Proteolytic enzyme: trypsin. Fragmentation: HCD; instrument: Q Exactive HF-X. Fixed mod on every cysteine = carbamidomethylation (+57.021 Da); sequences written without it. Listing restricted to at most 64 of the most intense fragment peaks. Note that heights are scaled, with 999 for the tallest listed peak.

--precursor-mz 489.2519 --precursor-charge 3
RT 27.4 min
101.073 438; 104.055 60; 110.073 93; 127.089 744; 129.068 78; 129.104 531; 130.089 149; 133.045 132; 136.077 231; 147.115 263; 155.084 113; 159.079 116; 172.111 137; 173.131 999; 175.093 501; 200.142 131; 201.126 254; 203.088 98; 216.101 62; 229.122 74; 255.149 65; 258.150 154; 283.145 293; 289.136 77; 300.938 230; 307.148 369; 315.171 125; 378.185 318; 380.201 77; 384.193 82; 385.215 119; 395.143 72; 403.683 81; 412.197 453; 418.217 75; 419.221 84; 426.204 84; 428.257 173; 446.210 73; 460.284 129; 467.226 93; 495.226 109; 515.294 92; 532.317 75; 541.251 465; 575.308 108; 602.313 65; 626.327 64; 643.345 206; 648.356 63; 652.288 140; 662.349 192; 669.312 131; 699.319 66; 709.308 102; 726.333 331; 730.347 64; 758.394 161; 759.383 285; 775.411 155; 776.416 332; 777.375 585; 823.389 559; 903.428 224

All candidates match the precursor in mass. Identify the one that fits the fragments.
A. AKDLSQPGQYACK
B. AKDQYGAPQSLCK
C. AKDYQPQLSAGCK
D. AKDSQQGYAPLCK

A fits best. Compare the matched b and y ions: 13 for A, 4 for B, 4 for C and 4 for D.

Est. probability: 90%
Peak annotations:
imm(Q)	101.073
y1-18	129.104
y1-17	130.089
imm(C(cam))	133.045
imm(Y)	136.077
y1	147.115
b2	200.142
b5^2	258.150
QPG internal	283.145
y2-18	289.136
y2	307.148
b3	315.171
y3	378.185
YAC internal	395.143
y7-17^2	403.683
y7^2	412.197
b4	428.257
PGQY internal	446.210
b5	515.294
y4	541.251
b6-17	626.327
b6	643.345
y5-17	652.288
y5	669.312
y6-17	709.308
y6	726.333
y7	823.389